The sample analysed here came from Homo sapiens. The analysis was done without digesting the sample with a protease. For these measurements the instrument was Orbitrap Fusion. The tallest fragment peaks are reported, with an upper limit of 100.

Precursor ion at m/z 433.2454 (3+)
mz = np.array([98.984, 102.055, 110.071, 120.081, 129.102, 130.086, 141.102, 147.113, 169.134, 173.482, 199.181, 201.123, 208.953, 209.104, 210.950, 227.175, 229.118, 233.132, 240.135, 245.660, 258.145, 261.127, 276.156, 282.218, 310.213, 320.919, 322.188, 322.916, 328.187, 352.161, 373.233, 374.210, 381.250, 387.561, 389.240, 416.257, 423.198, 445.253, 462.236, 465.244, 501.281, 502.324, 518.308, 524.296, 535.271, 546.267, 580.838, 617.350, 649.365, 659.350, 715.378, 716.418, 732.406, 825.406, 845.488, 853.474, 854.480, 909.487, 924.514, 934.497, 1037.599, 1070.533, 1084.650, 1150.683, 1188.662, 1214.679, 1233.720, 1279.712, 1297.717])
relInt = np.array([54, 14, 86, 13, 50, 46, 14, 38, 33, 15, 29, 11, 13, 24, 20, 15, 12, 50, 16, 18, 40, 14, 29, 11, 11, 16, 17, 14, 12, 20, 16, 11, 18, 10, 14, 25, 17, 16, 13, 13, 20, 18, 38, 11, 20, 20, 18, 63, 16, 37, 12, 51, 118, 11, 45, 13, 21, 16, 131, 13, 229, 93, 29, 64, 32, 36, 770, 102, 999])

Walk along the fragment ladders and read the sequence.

Since the precursor at m/z 433.2454 has charge 3+, its neutral mass is 1296.714 Da.

The y-ion series, read from the C-terminus, with a start of 19.018 (water plus a proton):
y1 147.113: +128.095 = K
y2 276.156: +129.043 = E
y3 389.240: +113.084 = L/I
y4 502.324: +113.084 = L/I
y5 617.350: +115.026 = D
y6 716.418: +99.068 = V
y7 853.474: +137.056 = H
y8 924.514: +71.040 = A
y9 1037.599: +113.085 = L/I
y10 1150.683: +113.084 = L/I
Remainder from the last y ion to MH+: 147.04 = M(+15.99)

b-ion ladder, read starting at the N-terminus, from a single proton (1.007):
b2 261.127: +260.120 = perhaps L/I + M(+15.99), or P + Y (order unknown)
b3 374.210: +113.083 = L/I
b? 909.487: +535.277 = a stretch of undetermined residues
Subtract the last b ion from the whole peptide (MH+, less water): 370.22 = a stretch of undetermined residues

The matching sequence is M[Oxidation]LLAHVDLIEK, which has a calculated mass of 1296.711 Da. Caveat: nothing in these steps tells L from I.

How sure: 0.99
Annotated peaks:
mz,ion
102.055,E immonium
110.071,H immonium
129.102,y1-H2O
130.086,y1-NH3
147.113,y1
233.132,a2
258.145,y2-H2O
261.127,b2
276.156,y2
310.213,b3-CH4SO
322.188,int(LAH)
328.187,int(VDL)
352.161,int(HVD)
374.210,b3
381.250,b4-CH4SO
389.240,y3
423.198,int(AHVD)
465.244,int(HVDL)
502.324,y4
518.308,b5-CH4SO
617.350,y5
649.365,precursor++
716.418,y6
732.406,b7-CH4SO
845.488,b8-CH4SO
853.474,y7
909.487,b8
924.514,y8
1037.599,y9
1150.683,y10
1297.717,precursor